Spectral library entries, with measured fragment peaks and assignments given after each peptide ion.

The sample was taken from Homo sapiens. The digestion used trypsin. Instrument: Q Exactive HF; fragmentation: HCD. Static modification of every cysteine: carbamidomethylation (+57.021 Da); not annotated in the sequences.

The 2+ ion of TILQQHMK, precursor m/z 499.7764
70.0660|0.127,
72.0817|0.053,
84.0452|0.097 (Q-NH3 immonium),
84.0815|0.112 (K-NH3 immonium),
86.0972|0.390 (L/I immonium),
105.2896|0.064,
108.6938|0.072,
110.0717|0.098 (H immonium),
116.1983|0.061,
129.1028|0.309 (y1-H2O+),
136.0755|0.085,
141.9701|0.061,
147.1133|0.077 (y1+),
185.1644|0.147,
187.1442|1.000 (a2+),
210.0240|0.094,
215.1387|0.245 (b2+),
302.9407|0.308,
392.7092|0.164 (y6++),
415.2081|0.107 (y3+),
543.2619|0.055 (y4+),
550.8590|0.056,
643.3218|0.075,
667.0096|0.059,
671.3239|0.128 (y5+),
784.4182|0.390 (y6+),
894.9874|0.058
Estimated probability: 0.99

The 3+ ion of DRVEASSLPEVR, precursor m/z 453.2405
102.0555|0.107 (E immonium),
110.0720|0.145,
110.8474|0.048,
114.8703|0.050,
120.0812|0.212,
129.1026|0.265,
132.1022|0.090,
134.9943|0.086,
136.0762|0.182,
147.1129|0.065,
159.0924|0.066,
171.1125|0.063,
171.9496|0.051,
175.1193|0.227 (y1+),
178.0540|0.073,
199.1801|0.064,
210.0253|0.425,
216.6760|0.118,
216.7007|0.350,
223.9868|0.205,
224.1393|0.059,
227.1035|0.086,
232.5571|0.058,
241.9977|0.718,
250.6462|0.370 (y4++),
272.1723|0.073,
274.1866|0.323 (y2+),
302.9507|0.309,
312.6641|0.071,
400.2290|0.061,
403.2273|0.102 (y3+),
411.7247|0.103,
418.7057|0.092,
419.1983|0.058,
436.2589|0.061,
491.7372|0.131,
500.2860|1.000 (y4+),
543.2868|0.053 (a5+),
571.2837|0.093 (b5+),
598.8038|0.082,
612.8087|0.070,
640.3065|0.092 (b6-H2O+),
717.3506|0.103 (a7+),
727.3362|0.359 (b7-H2O+),
745.3476|0.386 (b7+),
830.4360|0.061 (a8+),
858.4353|0.081 (b8+)
Estimated probability: 0.99

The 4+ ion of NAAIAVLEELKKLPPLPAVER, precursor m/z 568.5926
157.1333|0.264 (int AI-CO),
158.0923|0.408 (a2+),
169.0608|0.079 (b2-NH3+),
169.0975|0.048 (int PA),
171.1118|0.051 (int AV),
175.1189|0.130 (y1+),
183.1490|0.061 (int LP-CO),
185.1285|0.203 (int AI),
186.0873|0.367 (b2+),
198.0874|0.069,
211.1441|0.054 (int LP),
212.1408|0.063,
223.0701|0.084,
229.1291|0.062 (a3+),
230.3024|0.042,
240.0975|0.076 (b3-NH3+),
243.1323|0.090 (int LE),
255.4459|0.037,
256.1653|0.210 (int AAI),
257.1241|0.172 (b3+),
284.1953|0.088 (int IAV),
286.1632|0.351 (y5++),
302.9378|0.205,
302.9809|0.084,
327.1995|0.050 (int AAIA),
355.2321|0.054 (int AIAV),
370.2823|0.077 (int LKK),
372.1774|0.060 (int LEE),
403.2280|0.089 (y3+),
439.7577|0.428 (y8++),
474.2652|0.113 (y4+),
485.2630|0.047 (int LEEL),
571.3187|1.000 (y5+),
581.3659|0.051,
635.0502|0.067,
652.4154|0.067,
684.4094|0.048 (y6+),
741.4546|0.061,
781.4526|0.324 (y7+),
854.5367|0.077,
866.5220|0.090 (y15++),
867.0208|0.161 (y15++ iso1),
878.5087|0.707 (y8+),
916.0536|0.052 (y16++),
951.5654|0.137 (y17++),
952.0791|0.112,
991.5803|0.113,
992.5961|0.068,
1024.6411|0.101,
1025.6282|0.063,
1048.6287|0.093,
1049.6522|0.061,
1119.6921|0.074 (y10+),
1176.6904|0.051
Estimated probability: 0.99

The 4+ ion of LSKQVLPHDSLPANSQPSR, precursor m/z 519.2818
149.0449|0.230,
157.0609|0.081,
167.0568|0.055,
169.0974|0.044 (int PA),
173.1286|0.033 (a2+),
175.0714|0.049 (int DS-CO),
175.1190|0.182 (y1+),
180.1053|0.108 (y3++),
184.0715|0.027 (int NS-H2O),
185.0555|0.021 (int DS-H2O),
200.1395|0.025,
202.0829|0.081 (int NS),
203.0660|0.059 (int DS),
216.0981|0.055 (int SQ),
216.1343|0.045 (int SK),
216.8134|0.075,
221.0854|0.080,
223.0637|0.039,
239.0953|0.049,
240.1342|0.035,
245.1257|0.023 (y2-NH3+),
262.1508|0.064 (y2+),
279.1360|0.020 (y5-NH3++),
281.0509|0.392,
283.1406|0.103 (int PAN),
288.2025|0.020,
289.1139|0.024,
299.0616|0.715,
302.9246|0.026,
302.9659|0.058,
311.1808|0.024,
326.9649|0.022,
334.1078|0.033,
341.0179|0.040,
341.1934|0.041 (y3-H2O+),
342.1756|0.077 (y3-NH3+),
344.9761|0.124,
350.1459|0.033 (int PHD),
352.1601|0.022,
359.0304|0.102,
359.2034|1.000 (y3+),
359.2555|0.025,
370.1703|0.055 (int PANS),
415.0365|0.268,
420.2054|0.020 (y8-NH3++),
425.2603|0.035,
437.1775|0.034 (int PHDS),
439.2630|0.021 (b4-H2O+),
451.9161|0.025,
457.2762|0.048 (b4+),
469.2483|0.024 (y4-H2O+),
469.3154|0.024 (int KQVL),
470.2358|0.064 (y4-NH3+),
481.2071|0.027,
487.2615|0.104 (y4+),
490.7878|0.057,
496.2985|0.087,
509.7893|0.062 (b9++),
522.2675|0.030,
524.2838|0.022,
529.9584|0.027 (b15+++),
532.2519|0.047,
544.2995|0.107 (b10-H2O++),
546.3004|0.045,
550.2617|0.083 (int PHDSL),
553.3043|0.159 (b10++),
555.3061|0.072,
556.3501|0.061 (b5+),
557.2650|0.021 (y5-NH3+),
574.2945|0.194 (y5+),
584.2723|0.022,
586.8424|0.033,
595.3675|0.032,
595.8489|0.142,
600.8411|0.172 (b11-H2O++),
609.8456|0.272 (b11++),
611.8496|0.093,
634.3963|0.025,
635.4062|0.034,
658.3716|0.026 (b12++),
669.4312|0.089 (b6+),
671.3100|0.027 (y6-NH3+),
677.3699|0.086,
677.8679|0.087,
679.8893|0.022,
688.3362|0.097 (y6+),
693.8901|0.086 (b13++),
718.3444|0.022,
723.4263|0.030,
734.8799|0.031,
742.3510|0.021 (y7-NH3+),
750.9084|0.031 (b14++),
751.4151|0.032 (b14++ iso1),
759.3710|0.033 (y7+),
832.3965|0.033,
835.5132|0.033,
852.4639|0.038,
1018.5742|0.025 (b9+),
1105.5989|0.021 (b10+),
1218.6903|0.057 (b11+)
Estimated probability: 0.99